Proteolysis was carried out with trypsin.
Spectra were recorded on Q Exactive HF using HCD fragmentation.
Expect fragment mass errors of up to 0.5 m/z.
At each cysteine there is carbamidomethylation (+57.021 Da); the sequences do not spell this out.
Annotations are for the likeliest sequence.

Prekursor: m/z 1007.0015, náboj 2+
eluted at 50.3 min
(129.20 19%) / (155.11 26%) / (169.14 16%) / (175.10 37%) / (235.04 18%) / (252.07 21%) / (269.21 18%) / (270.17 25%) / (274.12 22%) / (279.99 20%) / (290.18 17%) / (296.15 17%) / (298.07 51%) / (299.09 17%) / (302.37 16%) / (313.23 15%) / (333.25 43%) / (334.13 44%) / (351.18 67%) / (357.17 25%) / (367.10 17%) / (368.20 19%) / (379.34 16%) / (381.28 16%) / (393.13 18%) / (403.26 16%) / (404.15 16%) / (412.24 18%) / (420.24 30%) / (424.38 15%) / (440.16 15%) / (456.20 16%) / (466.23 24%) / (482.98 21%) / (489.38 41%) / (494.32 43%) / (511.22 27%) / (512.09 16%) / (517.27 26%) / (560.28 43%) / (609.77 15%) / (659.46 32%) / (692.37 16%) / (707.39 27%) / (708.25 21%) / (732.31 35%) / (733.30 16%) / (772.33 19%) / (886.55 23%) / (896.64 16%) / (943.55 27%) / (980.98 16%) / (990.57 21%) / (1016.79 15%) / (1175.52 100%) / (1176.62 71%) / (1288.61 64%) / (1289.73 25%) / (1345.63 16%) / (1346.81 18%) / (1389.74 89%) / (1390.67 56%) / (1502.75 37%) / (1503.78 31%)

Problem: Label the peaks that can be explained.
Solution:
- y1, 175.10
- y2, 274.12
- b3-H2O, 333.25
- b3-NH3, 334.13
- b3, 351.18
- y4, 489.38
- b4, 511.22
- y5, 560.28
- y6, 659.46
- b6-H2O, 707.39
- y7, 772.33
- y8, 886.55
- y10, 1175.52
- y10 13C, 1176.62
- y11, 1288.61
- y11 13C, 1289.73
- y12, 1389.74
- y12 13C, 1390.67
- y13, 1502.75
- y13 13C, 1503.78

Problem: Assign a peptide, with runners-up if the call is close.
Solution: VNHCLTICENIVAQSVR
Confidence: high
Close rivals: n/a